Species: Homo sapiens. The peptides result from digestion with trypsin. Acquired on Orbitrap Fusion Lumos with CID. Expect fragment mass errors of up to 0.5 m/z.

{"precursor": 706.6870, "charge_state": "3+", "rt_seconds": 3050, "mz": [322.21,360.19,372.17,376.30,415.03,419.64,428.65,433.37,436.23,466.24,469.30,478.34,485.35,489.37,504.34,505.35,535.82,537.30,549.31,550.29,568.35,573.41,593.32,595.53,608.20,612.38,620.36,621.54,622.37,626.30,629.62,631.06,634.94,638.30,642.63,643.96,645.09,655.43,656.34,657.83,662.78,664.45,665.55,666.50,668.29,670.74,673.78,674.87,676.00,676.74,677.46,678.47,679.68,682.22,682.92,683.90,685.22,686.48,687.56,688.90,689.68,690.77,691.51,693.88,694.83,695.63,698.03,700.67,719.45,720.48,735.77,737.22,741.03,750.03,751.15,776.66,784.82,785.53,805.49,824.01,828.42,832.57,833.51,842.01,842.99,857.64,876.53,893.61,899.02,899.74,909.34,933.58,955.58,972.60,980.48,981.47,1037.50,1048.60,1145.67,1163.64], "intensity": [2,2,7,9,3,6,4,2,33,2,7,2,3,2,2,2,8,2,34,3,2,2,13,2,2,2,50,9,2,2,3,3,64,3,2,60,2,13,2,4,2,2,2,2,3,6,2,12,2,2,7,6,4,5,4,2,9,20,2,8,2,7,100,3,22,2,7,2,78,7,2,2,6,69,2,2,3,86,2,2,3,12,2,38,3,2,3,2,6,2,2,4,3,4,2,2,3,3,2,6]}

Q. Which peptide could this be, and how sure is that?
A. [TMT6plex]-HSNSNSVDDTIVALNM[Oxidation]R (almost certain)

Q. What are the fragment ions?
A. y2 322.21, b5-H2O^2 376.30, y3 436.23, b8^2 535.82, y4 549.31, b9^2 593.32, y5 620.36, y5 M+1 621.54, b10-H2O^2 634.94, b4-NH3 638.30, b10^2 643.96, b4 655.43, b4 M+1 656.34, b11-H2O^2 691.51, y6 719.45, y6 M+1 720.48, b12^2 750.03, b13^2 785.53, y7 832.57, y7 M+1 833.51, b14^2 842.01, y16^2 876.53, b15^2 899.02, y8 933.58, b7 955.58, b16^2 972.60, y9 1048.60, y10 1163.64

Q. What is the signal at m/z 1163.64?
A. For m/z 1163.64, the assignment is y10: the last 10 residues (DDTIVALNMR), charge 1+.

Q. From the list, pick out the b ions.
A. b4, b7, b8, b9, b10, b12, b13, b14, b15 and b16.

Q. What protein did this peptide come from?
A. Nuclear pore complex protein Nup98-Nup96 (NUP98, P52948), residues 678 to 694.

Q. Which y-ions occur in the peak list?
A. y2, y3, y4, y5, y6, y7, y8, y9, y10 and y16.